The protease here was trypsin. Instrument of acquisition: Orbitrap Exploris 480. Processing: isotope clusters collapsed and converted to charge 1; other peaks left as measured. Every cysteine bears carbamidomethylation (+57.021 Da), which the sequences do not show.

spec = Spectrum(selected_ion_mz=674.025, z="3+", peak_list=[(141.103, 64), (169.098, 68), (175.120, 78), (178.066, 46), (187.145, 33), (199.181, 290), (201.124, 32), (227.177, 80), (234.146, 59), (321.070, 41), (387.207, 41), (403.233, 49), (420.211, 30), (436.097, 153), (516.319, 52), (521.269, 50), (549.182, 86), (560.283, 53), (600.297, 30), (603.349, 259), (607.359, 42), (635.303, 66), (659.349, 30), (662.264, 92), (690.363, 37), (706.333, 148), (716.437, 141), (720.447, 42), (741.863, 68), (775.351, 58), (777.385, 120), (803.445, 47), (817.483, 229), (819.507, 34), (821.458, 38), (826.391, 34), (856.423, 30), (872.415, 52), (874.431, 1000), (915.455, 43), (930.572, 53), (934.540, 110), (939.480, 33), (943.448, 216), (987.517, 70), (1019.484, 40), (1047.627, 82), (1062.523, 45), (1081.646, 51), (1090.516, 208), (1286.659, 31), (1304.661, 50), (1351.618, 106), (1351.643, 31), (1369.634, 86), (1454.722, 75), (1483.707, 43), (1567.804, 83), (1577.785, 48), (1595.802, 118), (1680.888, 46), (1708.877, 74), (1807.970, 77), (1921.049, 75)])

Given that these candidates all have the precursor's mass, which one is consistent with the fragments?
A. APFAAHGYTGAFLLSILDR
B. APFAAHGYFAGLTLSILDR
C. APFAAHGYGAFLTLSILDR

C, APFAAHGYGAFLTLSILDR.

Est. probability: 0.99
Annotated peaks: 141.10 (a2); 169.10 (b2); 175.12 (y1); 387.21 (b4); 403.23 (y3); 516.32 (y4); 603.35 (y5); 716.44 (y6); 817.48 (y7); 872.42 (b9); 915.46 (a10); 930.57 (y8); 943.45 (b10); 1062.52 (a11); 1090.52 (b11); 1286.66 (b13-H2O); 1304.66 (b13)